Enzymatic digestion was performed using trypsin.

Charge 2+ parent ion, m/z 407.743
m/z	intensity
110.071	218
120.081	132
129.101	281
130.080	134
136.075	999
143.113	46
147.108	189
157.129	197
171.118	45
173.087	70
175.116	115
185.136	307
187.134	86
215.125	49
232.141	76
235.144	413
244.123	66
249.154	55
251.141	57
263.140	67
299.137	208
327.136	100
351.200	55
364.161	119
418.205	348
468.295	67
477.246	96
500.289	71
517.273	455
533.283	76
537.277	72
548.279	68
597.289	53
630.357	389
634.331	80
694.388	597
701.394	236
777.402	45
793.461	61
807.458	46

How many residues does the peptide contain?
A total of 8 residues.

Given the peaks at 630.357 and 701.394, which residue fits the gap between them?
The distance between the peaks is 71.037, which fits the residue mass of alanine (A), 71.037.

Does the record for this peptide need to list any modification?
Modifications to report: none.

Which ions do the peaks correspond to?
{"y2 +GR": 232.141, "y4 +GE": 418.205, "y5 +V": 517.273, "y6 +I": 630.357, "y7 +A": 701.394, "y7^2": 351.200}

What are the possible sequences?
LAIVGEGR
Assignment confidence: very high
Also possible: nothing close